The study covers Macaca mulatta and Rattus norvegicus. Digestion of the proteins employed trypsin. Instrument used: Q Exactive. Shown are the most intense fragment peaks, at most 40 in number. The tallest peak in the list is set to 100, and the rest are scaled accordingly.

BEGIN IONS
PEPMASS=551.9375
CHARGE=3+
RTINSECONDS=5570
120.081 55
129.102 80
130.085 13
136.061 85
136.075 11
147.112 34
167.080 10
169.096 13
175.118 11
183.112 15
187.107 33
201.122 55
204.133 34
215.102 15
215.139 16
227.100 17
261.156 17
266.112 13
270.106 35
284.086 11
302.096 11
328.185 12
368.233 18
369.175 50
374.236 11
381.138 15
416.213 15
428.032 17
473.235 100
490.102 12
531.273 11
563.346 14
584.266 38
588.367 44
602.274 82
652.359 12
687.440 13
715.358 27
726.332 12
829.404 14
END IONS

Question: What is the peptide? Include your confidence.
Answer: VDIEGPDVNIEGPDGK
How sure: high

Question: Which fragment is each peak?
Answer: 473.235 [y5]; 602.274 [y6]; 129.102 [y1-18]; 369.175 [internal-GPDV]; 584.266 [y6-18]; 270.106 [internal-GPD]; 147.112 [y1]; 204.133 [y2]; 187.107 [a2]; 715.358 [y7]; 416.213 [y4]; 215.102 [b2]; 829.404 [y8]; 130.085 [y1-17]; 726.332 [b7]; 328.185 [b3]
Another precursor seems to contribute: EGDIVTLINK (2+), giving 261.156 [y2]; 302.096 [b3]; 374.236 [y3]; 588.367 [y5]; 687.440 [y6]